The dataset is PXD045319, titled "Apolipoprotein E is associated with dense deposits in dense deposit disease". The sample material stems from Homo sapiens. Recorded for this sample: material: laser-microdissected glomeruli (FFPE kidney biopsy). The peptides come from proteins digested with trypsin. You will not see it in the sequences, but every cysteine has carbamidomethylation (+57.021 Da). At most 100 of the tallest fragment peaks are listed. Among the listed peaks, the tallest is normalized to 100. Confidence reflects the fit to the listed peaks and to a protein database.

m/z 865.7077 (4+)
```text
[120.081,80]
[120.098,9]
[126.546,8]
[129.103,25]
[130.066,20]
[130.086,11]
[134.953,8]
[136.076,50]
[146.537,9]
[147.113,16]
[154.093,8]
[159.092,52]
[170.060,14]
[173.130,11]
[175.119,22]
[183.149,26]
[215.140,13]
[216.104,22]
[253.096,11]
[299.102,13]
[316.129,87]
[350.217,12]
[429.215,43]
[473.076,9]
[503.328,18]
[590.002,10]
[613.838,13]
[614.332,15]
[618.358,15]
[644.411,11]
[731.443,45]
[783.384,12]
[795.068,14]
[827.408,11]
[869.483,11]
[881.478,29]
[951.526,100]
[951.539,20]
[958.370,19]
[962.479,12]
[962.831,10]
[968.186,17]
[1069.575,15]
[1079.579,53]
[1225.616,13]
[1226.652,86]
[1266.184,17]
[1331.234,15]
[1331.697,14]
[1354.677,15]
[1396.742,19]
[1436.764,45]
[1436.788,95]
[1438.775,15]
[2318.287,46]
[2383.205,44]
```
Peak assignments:
m/z 951.526: y_8
m/z 1436.788: y_12
m/z 316.129: b_2
m/z 1226.652: y_10
m/z 120.081: imm. F
m/z 1079.579: y_9
m/z 159.092: imm. W
m/z 136.076: imm. Y
m/z 731.443: y_6
m/z 429.215: b_3
m/z 175.119: y_1
m/z 503.328: y_4
m/z 1266.184: y_22++
m/z 618.358: y_5
m/z 1331.697: y_23++
m/z 613.838: y_10++
Rank 1: WELLQQMNVGTRPIN(deam)LEPIFQGYIDSLKR
Reliability: 45%
Lower-ranked matches: WELLQQMN(deam)VGTRPINLEPIFQGYIDSLKR 35%; something unlisted 20%
Positional isomers that this scan does not fully resolve.
Neutral mass: 3458.802 Da